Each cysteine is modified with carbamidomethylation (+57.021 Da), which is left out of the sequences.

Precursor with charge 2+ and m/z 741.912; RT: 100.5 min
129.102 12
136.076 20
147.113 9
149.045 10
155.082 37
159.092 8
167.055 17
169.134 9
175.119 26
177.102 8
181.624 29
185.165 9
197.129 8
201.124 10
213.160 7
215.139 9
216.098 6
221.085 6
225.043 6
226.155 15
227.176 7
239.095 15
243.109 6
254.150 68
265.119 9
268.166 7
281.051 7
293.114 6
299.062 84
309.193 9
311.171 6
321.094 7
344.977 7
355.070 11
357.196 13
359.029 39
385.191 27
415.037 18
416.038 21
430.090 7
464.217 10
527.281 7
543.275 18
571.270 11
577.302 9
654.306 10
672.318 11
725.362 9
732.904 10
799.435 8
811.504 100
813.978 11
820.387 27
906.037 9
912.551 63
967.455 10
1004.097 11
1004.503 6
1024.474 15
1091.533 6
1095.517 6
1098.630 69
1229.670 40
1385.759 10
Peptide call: PGVMWTPELALLR
Estimated probability: 99%
Monoisotopic mass: 1481.8065 Da
Matched intensity: 48%
Organism: Cricetulus griseus
Residues the ladder does not order: P7-L12
Matched peaks:
129.102 12 ?
136.076 20 ?
147.113 9 ?
149.045 10 ?
155.082 37 b2
159.092 8 Imm-W
167.055 17 ?
169.134 9 ?
175.119 26 y1
177.102 8 ?
181.624 29 ?
185.165 9 ?
197.129 8 ?
201.124 10 ?
213.160 7 ?
215.139 9 ?
216.098 6 ?
221.085 6 ?
225.043 6 ?
226.155 15 a3
227.176 7 LL internal
239.095 15 ?
243.109 6 ?
254.150 68 b3
265.119 9 ?
268.166 7 ?
281.051 7 ?
293.114 6 ?
299.062 84 ?
309.193 9 ?
311.171 6 ?
321.094 7 ?
344.977 7 ?
355.070 11 ?
357.196 13 a4
359.029 39 ?
385.191 27 b4
415.037 18 ?
416.038 21 ?
430.090 7 ?
464.217 10 ?
527.281 7 ?
543.275 18 a5
571.270 11 b5
577.302 9 ?
654.306 10 b6-H2O
672.318 11 b6
725.362 9 ?
732.904 10 prec-H2O^2
799.435 8 ?
811.504 100 y7
813.978 11 ?
820.387 27 ?
906.037 9 ?
912.551 63 y8
967.455 10 ?
1004.097 11 ?
1004.503 6 ?
1024.474 15 ?
1091.533 6 ?
1095.517 6 ?
1098.630 69 y9
1229.670 40 y10
1385.759 10 y12

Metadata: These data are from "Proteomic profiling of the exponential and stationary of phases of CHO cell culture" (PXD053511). In terms of species, the sample is from Cricetulus griseus. For digestion, trypsin was used. The instrument in this experiment was Orbitrap Eclipse; ions were fragmented by HCD.